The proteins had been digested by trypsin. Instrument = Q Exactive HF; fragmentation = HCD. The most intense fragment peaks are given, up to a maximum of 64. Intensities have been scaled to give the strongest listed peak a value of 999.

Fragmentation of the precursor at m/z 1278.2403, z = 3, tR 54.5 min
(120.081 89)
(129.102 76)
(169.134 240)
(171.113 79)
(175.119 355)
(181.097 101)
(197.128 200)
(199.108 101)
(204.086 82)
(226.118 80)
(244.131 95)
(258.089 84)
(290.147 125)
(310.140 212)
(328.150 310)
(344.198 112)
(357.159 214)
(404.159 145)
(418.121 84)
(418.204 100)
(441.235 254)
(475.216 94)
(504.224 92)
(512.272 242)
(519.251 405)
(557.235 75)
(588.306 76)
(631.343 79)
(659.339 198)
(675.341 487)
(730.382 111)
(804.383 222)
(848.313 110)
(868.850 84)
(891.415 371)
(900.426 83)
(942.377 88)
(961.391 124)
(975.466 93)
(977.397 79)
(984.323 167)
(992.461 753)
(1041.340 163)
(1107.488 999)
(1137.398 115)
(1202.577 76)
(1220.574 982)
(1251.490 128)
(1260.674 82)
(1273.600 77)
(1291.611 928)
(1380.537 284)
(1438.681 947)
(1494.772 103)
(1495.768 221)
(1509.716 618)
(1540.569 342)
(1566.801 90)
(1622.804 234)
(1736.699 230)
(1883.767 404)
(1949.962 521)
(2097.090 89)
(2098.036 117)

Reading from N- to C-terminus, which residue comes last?
Residue: arginine (R).

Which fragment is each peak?
120.081 → Imm-F
169.134 → int PV-CO
171.113 → int PT-CO
175.119 → y1
181.097 → int PT-H2O
197.128 → int PV
199.108 → int PT
226.118 → b2-H2O
244.131 → b2
258.089 → int C[+57.0215]P
290.147 → y2
310.140 → int PTE-H2O
328.150 → int PTE
344.198 → int PVF
357.159 → int C[+57.0215]PV
404.159 → b3
418.121 → int C[+57.0215]PC[+57.0215]
418.204 → y3
441.235 → int PTEL
475.216 → int FPTE
504.224 → int C[+57.0215]PVF
512.272 → int PTELA
519.251 → y4
659.339 → int PTELAF
675.341 → y6
804.383 → y7
868.850 → b14^2
891.415 → y8
942.377 → b15^2
975.466 → y18^2
992.461 → y9
1107.488 → y10
1220.574 → y11
1251.490 → b10
1273.600 → y12-H2O
1291.611 → y12
1380.537 → b11
1438.681 → y13
1509.716 → y14
1540.569 → b12
1622.804 → y15
1736.699 → b14
1883.767 → b15
1949.962 → y18

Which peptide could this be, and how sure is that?
DKC[+57.0215]PC[+57.0215]C[+57.0215]YGPLEC[+57.0215]PVFPTELAFALDTSEGVTQDR [almost certain, 98%]

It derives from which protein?
Collagen type VI alpha 3 chain (COL6A3, A0AAA9TAB4), residues 2214 to 2246.

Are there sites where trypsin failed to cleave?
The chain stayed uncut after K2, which makes 1.

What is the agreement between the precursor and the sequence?
+2.7 ppm, based on a calculated m/z of 1278.2369.